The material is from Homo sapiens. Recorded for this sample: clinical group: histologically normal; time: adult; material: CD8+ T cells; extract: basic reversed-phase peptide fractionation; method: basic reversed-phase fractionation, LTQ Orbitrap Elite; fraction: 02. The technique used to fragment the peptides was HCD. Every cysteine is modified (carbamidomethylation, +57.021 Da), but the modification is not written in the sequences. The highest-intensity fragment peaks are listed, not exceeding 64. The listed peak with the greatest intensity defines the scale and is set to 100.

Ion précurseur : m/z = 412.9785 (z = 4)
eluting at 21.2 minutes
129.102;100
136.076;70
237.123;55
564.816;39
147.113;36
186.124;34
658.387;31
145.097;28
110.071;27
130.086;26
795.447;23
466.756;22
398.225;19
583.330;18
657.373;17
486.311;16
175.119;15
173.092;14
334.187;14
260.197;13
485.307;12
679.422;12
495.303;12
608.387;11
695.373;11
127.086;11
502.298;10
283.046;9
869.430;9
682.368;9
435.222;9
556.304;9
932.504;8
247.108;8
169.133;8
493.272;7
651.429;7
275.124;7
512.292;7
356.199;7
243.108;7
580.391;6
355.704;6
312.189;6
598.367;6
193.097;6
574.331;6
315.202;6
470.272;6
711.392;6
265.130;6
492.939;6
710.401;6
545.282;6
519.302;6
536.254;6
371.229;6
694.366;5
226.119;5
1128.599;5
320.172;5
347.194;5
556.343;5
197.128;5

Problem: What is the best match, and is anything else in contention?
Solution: ATYGKPVHHGVNQLK
Posterior probability: 99%
Alternatives: none in contention

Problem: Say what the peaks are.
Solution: 147.11 -> y1; 260.20 -> y2; 502.30 -> y4; 658.39 -> y6; 795.45 -> y7; 398.23 -> y7++; 932.50 -> y8; 466.76 -> y8++; 564.82 -> y10++; 657.37 -> y12++; 492.94 -> y13+++; 173.09 -> b2; 129.10 -> y1-H2O; 130.09 -> y1-NH3; 371.23 -> y3-NH3; 556.30 -> y10-NH3++; 145.10 -> a2; 169.13 -> internal PV-CO; 186.12 -> internal GK; 197.13 -> internal PV; 243.11 -> internal NQ; 275.12 -> internal HH; 334.19 -> internal PVH; 110.07 -> immonium H; 136.08 -> immonium Y; 493.27 -> y13+++ M+1

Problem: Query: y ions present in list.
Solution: y1, y2, y4, y6, y7, y8, y10, y12 and y13.

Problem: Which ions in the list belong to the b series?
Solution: b2.

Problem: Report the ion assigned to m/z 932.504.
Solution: m/z 932.504 is labelled y8, which refers to the last 8 residues (HHGVNQLK), charge 1+.

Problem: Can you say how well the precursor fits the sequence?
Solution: Calculation gives m/z 412.9784, hence an error of +0.2 ppm.